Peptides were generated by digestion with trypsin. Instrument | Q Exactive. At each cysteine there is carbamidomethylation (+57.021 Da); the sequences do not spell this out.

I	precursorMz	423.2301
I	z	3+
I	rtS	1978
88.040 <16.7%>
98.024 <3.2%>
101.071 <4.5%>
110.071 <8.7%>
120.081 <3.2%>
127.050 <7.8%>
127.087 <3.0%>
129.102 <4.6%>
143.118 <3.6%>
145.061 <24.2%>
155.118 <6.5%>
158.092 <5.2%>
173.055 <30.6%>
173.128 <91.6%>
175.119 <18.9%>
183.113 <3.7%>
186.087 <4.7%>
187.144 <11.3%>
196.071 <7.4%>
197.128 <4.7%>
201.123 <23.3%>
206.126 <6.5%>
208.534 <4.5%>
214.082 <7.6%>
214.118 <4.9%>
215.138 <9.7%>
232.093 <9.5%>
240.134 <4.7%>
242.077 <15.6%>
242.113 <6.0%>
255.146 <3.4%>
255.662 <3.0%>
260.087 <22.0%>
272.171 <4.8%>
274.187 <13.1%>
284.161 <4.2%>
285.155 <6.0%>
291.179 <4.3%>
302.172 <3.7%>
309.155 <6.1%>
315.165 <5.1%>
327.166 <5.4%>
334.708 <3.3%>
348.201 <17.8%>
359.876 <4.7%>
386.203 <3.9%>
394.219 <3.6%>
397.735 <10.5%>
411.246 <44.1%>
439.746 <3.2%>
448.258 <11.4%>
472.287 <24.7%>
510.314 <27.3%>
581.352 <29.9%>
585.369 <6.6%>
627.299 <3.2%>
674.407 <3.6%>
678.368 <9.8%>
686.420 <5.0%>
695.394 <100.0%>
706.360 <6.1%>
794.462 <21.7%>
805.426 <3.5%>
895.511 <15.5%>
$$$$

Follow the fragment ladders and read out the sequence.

Precursor: m/z 423.2301; charge: 3+; neutral mass: 1266.668 Da.

y-ion series, C-terminus onward, starting at 19.018 (water plus a proton):
y1 175.119: +156.101 = R
y2 274.187: +99.068 = V
y3 411.246: +137.059 = H
y4 510.314: +99.068 = V
y5 581.352: +71.038 = A
y6 695.394: +114.042 = N
y7 794.462: +99.068 = V
y8 895.511: +101.049 = T
MH+ minus the last y ion: 372.16 = tentatively W + W

b ladder (N-terminus first), start = proton (1.007):
b2 173.055: +172.048 = a gap that fits D + G (order open)
b3 260.087: +87.032 = S

From b 260.087, y 895.511 and the neutral mass: 113.09 = L/I

That gives [172.048 Da]SLTVNAVHVR; these steps do not settle the rest. L is written for L/I.

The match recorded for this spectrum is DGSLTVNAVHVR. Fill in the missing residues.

DG weighs 172.048, for the gap of 172.048.
The whole peptide comes to 1266.668 Da, against 1266.668 measured.

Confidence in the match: near certain, 99%
Peaks accounted for:
175.119	y1 +R
274.187	y2 +V
411.246	y3 +H
206.126	y3^2
510.314	y4 +V
255.662	y4^2
581.352	y5 +A
291.179	y5^2
695.394	y6 +N
348.201	y6^2
794.462	y7 +V
397.735	y7^2
895.511	y8 +T
448.258	y8^2
173.055	b2 +DG
260.087	b3 +S
158.092	y1-NH3
394.219	y3-NH3
678.368	y6-NH3
439.746	y8-NH3^2
242.077	b3-H2O
88.040	a1
145.061	a2
232.093	a3
173.128	internal SL-CO
183.113	internal SL-H2O
186.087	internal NA
187.144	internal LT-CO
197.128	internal LT-H2O
201.123	internal SL
214.118	internal VN
215.138	internal LT
284.161	internal SLT-H2O
285.155	internal VNA
302.172	internal SLT
315.165	internal TVN
386.203	internal TVNA
110.071	immonium H